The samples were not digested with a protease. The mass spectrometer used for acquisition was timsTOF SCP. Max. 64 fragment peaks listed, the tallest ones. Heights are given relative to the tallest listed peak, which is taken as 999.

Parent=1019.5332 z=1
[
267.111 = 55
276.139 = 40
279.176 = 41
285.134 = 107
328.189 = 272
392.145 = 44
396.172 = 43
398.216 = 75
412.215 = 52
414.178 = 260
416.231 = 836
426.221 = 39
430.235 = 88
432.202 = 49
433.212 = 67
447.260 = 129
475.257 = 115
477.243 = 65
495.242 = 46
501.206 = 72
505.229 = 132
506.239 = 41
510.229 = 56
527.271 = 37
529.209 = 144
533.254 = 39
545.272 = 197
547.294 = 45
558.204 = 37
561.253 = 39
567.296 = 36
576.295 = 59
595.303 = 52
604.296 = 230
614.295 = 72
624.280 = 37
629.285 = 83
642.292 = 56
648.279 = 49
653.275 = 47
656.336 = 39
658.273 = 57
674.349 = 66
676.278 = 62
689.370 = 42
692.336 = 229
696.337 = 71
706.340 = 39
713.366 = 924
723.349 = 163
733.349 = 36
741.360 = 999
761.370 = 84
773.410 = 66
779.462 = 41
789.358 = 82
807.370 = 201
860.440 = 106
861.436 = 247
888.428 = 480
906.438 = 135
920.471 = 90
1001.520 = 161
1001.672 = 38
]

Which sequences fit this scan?
VLDFEHFL (almost certain, 99%)

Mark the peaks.
y2 = 279.176 | y3 = 416.231 | y4 = 545.272 | y5 = 692.336 | y6 = 807.370 | y7 = 920.471 | b3 = 328.189 | b4 = 475.257 | b5 = 604.296 | b6 = 741.360 | b7 = 888.428 | y3-H2O = 398.216 | y4-H2O = 527.271 | y6-H2O = 789.358 | b6-H2O = 723.349 | a4 = 447.260 | a6 = 713.366 | a7 = 860.440 | precursor-H2O = 1001.520 | int EH = 267.111 | int HF = 285.134 | int DFE = 392.145 | int FEH-H2O = 396.172 | int FEH = 414.178 | int LDFE = 505.229 | int DFEH = 529.209 | int FEHF = 561.253 | int LDFE iso1 = 506.239